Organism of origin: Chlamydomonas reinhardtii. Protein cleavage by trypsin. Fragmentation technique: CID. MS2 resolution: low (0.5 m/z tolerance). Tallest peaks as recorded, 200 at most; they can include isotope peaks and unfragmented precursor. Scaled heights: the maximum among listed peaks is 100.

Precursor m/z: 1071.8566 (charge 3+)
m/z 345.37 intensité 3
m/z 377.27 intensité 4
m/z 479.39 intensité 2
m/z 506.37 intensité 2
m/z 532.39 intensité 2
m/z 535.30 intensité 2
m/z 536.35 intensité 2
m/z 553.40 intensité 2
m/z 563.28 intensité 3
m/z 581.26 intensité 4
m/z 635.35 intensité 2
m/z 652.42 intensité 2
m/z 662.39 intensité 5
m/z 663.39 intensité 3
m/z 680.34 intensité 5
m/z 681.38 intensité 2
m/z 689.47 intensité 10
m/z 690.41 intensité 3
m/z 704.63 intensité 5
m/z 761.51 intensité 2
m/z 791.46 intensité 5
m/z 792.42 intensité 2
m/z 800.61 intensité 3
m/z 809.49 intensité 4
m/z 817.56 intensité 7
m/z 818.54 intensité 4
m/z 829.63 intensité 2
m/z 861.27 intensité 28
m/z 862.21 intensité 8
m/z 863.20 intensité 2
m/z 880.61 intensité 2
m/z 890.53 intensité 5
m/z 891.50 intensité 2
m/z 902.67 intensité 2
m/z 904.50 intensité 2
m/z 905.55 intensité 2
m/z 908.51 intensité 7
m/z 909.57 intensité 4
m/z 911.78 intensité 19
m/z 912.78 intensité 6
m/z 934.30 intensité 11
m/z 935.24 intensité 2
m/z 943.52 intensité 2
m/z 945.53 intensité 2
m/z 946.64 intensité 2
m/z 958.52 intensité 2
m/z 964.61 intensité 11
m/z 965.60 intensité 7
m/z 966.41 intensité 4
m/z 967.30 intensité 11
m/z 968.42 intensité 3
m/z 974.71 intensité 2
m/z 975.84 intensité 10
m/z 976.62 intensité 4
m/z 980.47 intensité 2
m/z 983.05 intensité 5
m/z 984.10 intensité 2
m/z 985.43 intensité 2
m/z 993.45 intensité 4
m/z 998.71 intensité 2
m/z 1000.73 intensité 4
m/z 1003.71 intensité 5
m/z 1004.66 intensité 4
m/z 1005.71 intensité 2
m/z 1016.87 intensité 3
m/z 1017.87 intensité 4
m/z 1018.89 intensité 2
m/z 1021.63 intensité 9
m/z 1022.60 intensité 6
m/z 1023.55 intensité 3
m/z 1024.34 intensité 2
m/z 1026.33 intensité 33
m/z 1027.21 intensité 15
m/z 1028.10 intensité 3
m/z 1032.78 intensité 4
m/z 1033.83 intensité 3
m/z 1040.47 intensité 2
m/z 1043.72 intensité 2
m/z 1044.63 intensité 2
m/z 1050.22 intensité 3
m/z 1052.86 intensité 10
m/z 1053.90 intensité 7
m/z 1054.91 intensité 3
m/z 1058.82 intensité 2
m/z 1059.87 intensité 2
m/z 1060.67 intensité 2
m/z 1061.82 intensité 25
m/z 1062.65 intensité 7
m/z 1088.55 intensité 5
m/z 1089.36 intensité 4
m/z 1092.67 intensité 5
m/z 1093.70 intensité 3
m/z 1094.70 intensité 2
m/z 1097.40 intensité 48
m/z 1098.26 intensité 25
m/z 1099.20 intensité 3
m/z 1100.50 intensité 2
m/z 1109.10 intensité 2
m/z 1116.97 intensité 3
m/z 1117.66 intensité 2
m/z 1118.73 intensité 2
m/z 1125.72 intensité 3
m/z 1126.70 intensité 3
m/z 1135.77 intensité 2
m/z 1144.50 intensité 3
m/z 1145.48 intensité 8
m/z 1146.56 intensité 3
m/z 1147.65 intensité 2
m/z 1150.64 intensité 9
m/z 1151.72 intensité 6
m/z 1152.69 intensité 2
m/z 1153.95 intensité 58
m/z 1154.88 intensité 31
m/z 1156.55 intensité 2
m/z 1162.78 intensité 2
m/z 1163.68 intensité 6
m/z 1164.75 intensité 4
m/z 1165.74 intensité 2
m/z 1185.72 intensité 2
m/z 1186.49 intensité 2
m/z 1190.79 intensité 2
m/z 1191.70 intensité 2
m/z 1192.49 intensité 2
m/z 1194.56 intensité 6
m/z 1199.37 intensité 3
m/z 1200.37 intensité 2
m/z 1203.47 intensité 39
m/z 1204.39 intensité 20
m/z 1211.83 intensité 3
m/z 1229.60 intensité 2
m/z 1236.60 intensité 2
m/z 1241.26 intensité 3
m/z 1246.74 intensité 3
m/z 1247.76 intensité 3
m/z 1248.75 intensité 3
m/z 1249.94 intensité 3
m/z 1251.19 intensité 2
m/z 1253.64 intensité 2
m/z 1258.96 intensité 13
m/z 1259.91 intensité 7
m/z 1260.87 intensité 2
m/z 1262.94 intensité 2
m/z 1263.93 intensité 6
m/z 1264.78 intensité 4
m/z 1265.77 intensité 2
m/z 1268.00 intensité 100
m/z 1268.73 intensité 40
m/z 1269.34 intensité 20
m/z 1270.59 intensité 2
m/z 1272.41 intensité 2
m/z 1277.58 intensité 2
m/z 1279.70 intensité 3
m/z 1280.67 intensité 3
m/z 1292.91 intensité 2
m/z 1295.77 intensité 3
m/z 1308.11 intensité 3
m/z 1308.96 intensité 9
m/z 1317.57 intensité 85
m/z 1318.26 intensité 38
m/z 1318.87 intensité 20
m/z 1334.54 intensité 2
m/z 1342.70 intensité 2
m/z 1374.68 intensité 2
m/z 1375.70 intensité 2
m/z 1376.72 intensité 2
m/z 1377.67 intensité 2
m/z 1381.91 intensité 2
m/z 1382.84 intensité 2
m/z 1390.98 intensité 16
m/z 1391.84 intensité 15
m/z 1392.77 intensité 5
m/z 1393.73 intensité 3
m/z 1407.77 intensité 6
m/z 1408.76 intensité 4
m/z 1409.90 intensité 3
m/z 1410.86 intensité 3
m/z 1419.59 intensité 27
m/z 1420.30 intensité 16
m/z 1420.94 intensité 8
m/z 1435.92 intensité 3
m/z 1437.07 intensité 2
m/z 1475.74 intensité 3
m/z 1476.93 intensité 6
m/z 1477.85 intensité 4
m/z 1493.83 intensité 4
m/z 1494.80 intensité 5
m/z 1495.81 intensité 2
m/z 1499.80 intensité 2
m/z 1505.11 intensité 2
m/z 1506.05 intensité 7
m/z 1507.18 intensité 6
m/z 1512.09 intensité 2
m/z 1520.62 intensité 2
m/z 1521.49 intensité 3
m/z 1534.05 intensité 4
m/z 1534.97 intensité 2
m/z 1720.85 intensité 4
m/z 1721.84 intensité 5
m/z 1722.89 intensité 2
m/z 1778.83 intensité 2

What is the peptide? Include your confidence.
{"FGGDGFVEVLAATQTPTDKEWFQGTADAVR": 0.99}

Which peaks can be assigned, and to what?
377.27 (b4); 581.26 (b6); 680.34 (b7); 681.38 (b7+i); 689.47 (y7); 690.41 (y7+i); 809.49 (b8); 817.56 (y8); 818.54 (y8+i); 861.27 (y15(2+)); 908.51 (b9); 909.57 (b9+i); 911.78 (y16(2+)); 964.61 (y9); 965.60 (y9+i); 975.84 (y17(2+)); 1021.63 (b10); 1022.60 (b10+i); 1026.33 (y18(2+)); 1052.86 (y19-H2O(2+) or y19-NH3(2+)); 1061.82 (y19(2+)); 1092.67 (b11); 1093.70 (b11+i); 1097.40 (y20(2+)); 1150.64 (y10); 1151.72 (y10+i); 1153.95 (y21(2+)); 1163.68 (b12); 1164.75 (b12+i); 1203.47 (y22(2+)); 1258.96 (y23-H2O(2+) or y23-NH3(2+)); 1268.00 (y23(2+)); 1279.70 (y11); 1280.67 (y11+i); 1317.57 (y24(2+)); 1390.98 (y25(2+)); 1407.77 (y12); 1408.76 (y12+i); 1419.59 (y26(2+)); 1493.83 (b15); 1494.80 (b15+i); 1720.85 (y15); 1721.84 (y15+i)